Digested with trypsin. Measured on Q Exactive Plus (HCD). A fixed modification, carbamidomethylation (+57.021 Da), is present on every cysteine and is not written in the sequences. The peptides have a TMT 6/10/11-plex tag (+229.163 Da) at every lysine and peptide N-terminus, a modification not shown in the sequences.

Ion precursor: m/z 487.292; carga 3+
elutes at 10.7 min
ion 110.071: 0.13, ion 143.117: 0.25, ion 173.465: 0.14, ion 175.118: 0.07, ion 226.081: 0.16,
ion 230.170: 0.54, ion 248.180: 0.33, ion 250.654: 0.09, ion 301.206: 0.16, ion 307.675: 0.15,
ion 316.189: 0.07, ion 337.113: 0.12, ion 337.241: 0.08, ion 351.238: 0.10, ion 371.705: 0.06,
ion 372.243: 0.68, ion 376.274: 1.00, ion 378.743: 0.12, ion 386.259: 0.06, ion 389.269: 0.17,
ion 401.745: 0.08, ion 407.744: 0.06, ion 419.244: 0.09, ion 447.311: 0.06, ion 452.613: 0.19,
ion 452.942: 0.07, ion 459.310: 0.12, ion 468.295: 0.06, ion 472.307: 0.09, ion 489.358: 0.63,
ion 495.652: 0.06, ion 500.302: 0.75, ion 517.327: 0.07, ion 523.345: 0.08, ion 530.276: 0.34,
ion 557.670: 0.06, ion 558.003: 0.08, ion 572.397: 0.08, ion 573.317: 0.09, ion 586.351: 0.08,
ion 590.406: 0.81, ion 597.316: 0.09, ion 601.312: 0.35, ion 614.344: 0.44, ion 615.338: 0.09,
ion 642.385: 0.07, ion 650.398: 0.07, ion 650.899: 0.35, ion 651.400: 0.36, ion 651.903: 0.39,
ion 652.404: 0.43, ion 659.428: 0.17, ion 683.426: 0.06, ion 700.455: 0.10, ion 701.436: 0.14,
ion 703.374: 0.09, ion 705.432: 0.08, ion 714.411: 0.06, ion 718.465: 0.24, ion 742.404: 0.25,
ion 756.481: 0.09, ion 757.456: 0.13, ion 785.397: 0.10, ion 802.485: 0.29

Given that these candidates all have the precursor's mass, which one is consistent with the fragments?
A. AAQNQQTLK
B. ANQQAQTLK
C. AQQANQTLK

A, that is, AAQNQQTLK. b and y ions that find a matching peak: 9 for A, 6 for B and 6 for C.

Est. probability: 0.99
Assigned peaks:
tag ion: 230.170
b1: 301.206
b2: 372.243
y1: 376.274
a3: 472.307
y2: 489.358
b3: 500.302
y3-H2O: 572.397
a4: 586.351
y3: 590.406
b4-NH3: 597.316
b4: 614.344
y4-H2O: 700.455
y4-NH3: 701.436
a5: 714.411
y4: 718.465
b5: 742.404